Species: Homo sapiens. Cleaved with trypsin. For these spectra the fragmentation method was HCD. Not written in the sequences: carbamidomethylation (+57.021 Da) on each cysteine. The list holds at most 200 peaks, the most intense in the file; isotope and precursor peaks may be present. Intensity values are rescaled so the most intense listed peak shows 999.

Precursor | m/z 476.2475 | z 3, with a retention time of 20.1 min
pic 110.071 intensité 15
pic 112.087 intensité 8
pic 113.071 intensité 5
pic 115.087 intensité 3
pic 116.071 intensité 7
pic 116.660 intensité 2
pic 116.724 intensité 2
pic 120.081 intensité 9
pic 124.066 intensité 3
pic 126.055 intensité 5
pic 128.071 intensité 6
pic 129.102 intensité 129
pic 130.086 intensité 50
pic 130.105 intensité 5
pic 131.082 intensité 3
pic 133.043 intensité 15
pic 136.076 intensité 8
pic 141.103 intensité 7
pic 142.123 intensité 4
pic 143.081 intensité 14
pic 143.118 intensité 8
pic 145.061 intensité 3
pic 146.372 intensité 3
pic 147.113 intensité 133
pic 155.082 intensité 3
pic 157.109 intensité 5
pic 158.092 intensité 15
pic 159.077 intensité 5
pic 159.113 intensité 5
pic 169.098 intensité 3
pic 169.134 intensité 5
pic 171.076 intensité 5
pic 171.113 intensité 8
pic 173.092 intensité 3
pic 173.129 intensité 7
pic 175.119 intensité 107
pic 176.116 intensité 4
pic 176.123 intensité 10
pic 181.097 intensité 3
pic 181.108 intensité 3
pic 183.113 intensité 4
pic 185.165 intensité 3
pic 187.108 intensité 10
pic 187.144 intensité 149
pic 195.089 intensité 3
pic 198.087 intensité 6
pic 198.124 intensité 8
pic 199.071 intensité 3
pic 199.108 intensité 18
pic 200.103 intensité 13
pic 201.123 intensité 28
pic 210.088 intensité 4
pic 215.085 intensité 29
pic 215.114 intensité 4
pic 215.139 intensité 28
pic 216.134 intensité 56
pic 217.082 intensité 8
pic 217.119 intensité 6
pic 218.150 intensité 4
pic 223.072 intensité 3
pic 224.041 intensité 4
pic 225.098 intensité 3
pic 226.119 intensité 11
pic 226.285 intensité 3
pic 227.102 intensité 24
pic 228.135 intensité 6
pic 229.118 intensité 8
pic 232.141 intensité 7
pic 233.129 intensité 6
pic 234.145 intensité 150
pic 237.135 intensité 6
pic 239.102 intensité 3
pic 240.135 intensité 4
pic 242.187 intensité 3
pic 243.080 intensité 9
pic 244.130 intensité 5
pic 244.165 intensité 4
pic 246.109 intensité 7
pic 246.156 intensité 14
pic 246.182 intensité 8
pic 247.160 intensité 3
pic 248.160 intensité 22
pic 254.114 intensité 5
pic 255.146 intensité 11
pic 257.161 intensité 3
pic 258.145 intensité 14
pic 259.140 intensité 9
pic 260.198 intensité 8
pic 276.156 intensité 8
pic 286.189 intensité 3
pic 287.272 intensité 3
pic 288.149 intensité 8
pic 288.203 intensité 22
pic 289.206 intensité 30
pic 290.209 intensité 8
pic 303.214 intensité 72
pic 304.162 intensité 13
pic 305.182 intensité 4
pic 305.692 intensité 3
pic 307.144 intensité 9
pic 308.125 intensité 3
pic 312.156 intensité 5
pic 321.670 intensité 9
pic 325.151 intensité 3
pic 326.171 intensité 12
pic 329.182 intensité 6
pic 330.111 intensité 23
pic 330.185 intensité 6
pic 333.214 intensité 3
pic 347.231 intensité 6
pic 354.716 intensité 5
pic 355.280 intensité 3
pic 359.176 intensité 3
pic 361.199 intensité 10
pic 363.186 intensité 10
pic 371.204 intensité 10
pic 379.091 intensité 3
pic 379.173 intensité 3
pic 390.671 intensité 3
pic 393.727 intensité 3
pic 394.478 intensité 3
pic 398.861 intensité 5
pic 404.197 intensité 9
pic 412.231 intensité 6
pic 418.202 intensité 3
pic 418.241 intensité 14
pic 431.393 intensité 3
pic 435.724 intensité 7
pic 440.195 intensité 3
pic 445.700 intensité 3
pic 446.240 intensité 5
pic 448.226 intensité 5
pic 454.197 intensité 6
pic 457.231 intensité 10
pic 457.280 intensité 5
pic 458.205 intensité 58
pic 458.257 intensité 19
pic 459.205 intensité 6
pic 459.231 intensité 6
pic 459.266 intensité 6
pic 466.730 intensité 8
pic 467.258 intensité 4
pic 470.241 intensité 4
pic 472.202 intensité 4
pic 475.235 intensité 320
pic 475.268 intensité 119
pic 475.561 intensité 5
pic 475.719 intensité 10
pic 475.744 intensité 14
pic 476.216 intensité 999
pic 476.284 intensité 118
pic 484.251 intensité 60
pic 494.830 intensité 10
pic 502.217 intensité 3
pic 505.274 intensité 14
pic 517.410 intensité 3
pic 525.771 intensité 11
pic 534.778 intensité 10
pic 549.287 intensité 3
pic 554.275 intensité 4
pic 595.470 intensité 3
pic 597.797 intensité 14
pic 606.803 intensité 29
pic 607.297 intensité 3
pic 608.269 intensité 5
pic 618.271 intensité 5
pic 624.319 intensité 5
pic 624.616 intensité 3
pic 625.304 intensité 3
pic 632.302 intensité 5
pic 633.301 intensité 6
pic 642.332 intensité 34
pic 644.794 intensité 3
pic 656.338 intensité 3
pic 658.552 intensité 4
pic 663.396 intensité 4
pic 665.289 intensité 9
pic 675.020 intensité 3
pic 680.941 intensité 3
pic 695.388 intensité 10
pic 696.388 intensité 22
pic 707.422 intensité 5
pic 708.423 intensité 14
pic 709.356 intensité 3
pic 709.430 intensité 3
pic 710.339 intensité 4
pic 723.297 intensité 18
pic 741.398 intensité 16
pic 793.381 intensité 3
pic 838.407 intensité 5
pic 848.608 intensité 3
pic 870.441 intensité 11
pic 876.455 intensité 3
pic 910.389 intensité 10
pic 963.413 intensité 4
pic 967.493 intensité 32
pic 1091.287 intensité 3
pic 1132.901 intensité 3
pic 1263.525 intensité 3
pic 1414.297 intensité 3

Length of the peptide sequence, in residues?
Peptide length = 13 residues.

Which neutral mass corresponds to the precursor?
Mass (neutral) 1425.721 Da, computed as (m/z − 1.00728) × 3.

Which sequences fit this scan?
- TLSGTPEVHSN[Deamidated]KR - high

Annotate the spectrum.
175.119 y_1, 303.214 y_2, 418.241 y_3, 505.274 y_4, 642.332 y_5, 321.670 y_5++, 741.398 y_6, 371.204 y_6++, 870.441 y_7, 435.724 y_7++, 967.493 y_8, 484.251 y_8++, 534.778 y_9++, 606.803 y_11++, 215.139 b_2, 157.109 y_1-H2O, 158.092 y_1-NH3, 286.189 y_2-NH3, 624.319 y_5-H2O, 625.304 y_5-NH3, 525.771 y_9-H2O++, 554.275 y_10-H2O++, 597.797 y_11-H2O++, 187.144 a_2, 470.241 precursor-H2O+++, 240.135 internal LSG-H2O, 246.109 internal SGT, 258.145 internal LSG, 326.171 internal PEV, 665.289 internal PEVHSN[Deamidated], 110.071 imm. H, 112.087 imm. R-NH3, 176.123 y_1 isotope

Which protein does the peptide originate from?
Collagen alpha-3(VI) chain (COL6A3, P12111), residues 626 to 638.

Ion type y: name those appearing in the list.
y1, y2, y3, y4, y5, y6, y7, y8, y9 and y11.